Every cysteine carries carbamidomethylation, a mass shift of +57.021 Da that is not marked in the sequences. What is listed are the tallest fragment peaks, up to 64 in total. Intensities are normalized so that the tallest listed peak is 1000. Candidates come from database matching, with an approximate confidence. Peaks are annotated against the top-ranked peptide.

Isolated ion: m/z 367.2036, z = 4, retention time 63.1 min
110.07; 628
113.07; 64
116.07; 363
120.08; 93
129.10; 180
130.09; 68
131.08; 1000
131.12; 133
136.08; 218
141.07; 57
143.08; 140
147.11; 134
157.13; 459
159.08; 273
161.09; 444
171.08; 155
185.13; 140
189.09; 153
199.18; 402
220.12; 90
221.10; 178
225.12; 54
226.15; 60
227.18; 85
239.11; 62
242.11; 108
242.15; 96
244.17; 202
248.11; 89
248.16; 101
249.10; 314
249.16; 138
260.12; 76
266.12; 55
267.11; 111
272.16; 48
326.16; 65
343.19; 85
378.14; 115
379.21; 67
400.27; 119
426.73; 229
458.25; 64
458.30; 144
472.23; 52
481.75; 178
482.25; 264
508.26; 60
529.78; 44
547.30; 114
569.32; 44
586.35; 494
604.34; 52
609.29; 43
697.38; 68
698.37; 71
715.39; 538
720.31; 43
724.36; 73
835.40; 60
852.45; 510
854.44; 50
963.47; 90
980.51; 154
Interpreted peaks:
- y1, 147.11
- y2, 244.17
- y3, 400.27
- y4, 586.35
- y5, 715.39
- y6, 852.45
- y6(2+), 426.73
- y7, 980.51
- y8(2+), 547.30
- b2, 189.09
- b3, 260.12
- y1-H2O, 129.10
- y1-NH3, 130.09
- y2-H2O, 226.15
- y4-NH3, 569.32
- y5-H2O, 697.38
- y5-NH3, 698.37
- y7-NH3, 963.47
- y7-H2O(2+), 481.75
- y7-NH3(2+), 482.25
- b2-H2O, 171.08
- b3-H2O, 242.11
- a2, 161.09
- internal SA-CO, 131.08
- internal SA-H2O, 141.07
- internal AL-CO, 157.13
- internal SA, 159.08
- internal AL, 185.13
- internal LI-CO, 199.18
- internal LI, 227.18
- internal HE-CO, 239.11
- internal IQ, 242.15
- internal HE-H2O, 249.10
- internal QH, 266.12
- internal HE, 267.11
- internal WR, 343.19
- internal IQH, 379.21
- internal EWR, 472.23
- internal HEWR, 609.29
- H immonium, 110.07
Possible sequences:
- TSALIQHEWRPK [confident]

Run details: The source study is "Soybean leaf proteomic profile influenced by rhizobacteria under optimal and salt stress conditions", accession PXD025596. This sample is of Glycine max origin. Recorded for this sample: material: leaf; setting: growth chamber, vermiculite; time: 28 days after planting. Protease: trypsin. Mass spectrometer used: Q Exactive HF.